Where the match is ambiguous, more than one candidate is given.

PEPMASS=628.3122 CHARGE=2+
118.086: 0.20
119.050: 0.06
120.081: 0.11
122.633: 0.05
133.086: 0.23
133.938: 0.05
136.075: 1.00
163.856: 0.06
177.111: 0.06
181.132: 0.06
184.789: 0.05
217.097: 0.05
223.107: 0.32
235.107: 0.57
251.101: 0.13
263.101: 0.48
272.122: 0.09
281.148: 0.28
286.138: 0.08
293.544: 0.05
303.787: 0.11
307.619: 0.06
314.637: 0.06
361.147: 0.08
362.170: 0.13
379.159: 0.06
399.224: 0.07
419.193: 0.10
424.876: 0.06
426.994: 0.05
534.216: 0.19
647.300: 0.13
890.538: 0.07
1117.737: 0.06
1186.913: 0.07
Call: DFVGDIIGASYV
ID confidence: almost certain
Also possible: none in contention
Chemical formula: C58H86N12O19
Monoisotopic mass: 1254.6132 Da
Precursor error: -2.7 ppm
Explained intensity: 74%
Backbone bonds with an ion: 7 of 11
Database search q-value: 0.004
Termini: one end was not made by the enzyme
Order not fixed by the main ion series: D1-F2, I7-S10
Fragment assignments: 118.086 -> y1, 120.081 -> F immonium, 136.075 -> Y immonium, 223.107 -> internal SY-CO, 235.107 -> a2, 251.101 -> internal SY, 263.101 -> b2, 272.122 -> internal VGD, 281.148 -> y2, 286.138 -> internal GDI, 362.170 -> b3, 379.159 -> internal GASY, 399.224 -> internal GDII, 419.193 -> b4, 534.216 -> b5, 647.300 -> b6

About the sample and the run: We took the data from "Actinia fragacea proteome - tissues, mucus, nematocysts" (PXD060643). The sample was taken from Actinia fragacea. Conditions of this sample: extract: SDT buffer protein extract, trypsin digest. Digestion was done with trypsin. The fragmentation method was HCD, and the measurements were made on Q Exactive HF.